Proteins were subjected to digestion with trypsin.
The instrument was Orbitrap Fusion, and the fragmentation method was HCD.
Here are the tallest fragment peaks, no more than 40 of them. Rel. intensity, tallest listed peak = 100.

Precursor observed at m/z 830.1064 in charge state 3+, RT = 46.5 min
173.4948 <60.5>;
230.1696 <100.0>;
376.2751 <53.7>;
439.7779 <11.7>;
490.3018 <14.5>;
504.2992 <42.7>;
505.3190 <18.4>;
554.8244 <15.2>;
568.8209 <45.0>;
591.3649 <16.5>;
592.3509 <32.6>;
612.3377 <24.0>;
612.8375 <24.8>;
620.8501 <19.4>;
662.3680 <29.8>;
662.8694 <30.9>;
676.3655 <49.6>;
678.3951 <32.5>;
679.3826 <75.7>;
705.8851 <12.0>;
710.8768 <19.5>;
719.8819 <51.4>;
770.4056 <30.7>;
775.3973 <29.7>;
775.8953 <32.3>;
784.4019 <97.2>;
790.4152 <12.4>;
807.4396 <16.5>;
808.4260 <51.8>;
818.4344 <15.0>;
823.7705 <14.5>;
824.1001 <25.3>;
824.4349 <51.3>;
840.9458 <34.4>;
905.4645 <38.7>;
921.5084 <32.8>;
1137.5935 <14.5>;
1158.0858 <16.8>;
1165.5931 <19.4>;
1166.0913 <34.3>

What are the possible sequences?
(tmt)-QK(tmt)YEESQSELESSQ(deam)K(tmt)
Conf.: 99%
Could also be: none in contention

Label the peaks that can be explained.
230.17: tag ion
376.28: y(1)
439.78: b(3)^2+
504.30: b(4)^2+
505.32: y(2)
568.82: b(5)^2+
592.35: y(3)
612.34: b(6)^2+
612.84: b(6)^2+ isotope
676.37: b(7)^2+
679.38: y(4)
710.88: b(8)-H2O^2+
719.88: b(8)^2+
775.40: b(9)-H2O^2+
775.90: b(9)-NH3^2+
784.40: b(9)^2+
790.42: y(5)-H2O
808.43: y(5)
824.10: prec-H2O^3+
824.43: prec-NH3^3+
840.95: b(10)^2+
905.46: b(11)^2+
921.51: y(6)

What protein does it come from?
Myosin-7 (MYH7, P79293), residues 1458 to 1472; number of other genes with the same peptide: 22.

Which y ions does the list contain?
y1, y2, y3, y4, y5 and y6.

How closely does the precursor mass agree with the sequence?
Theory gives m/z 830.1056; the error is then +1.0 ppm.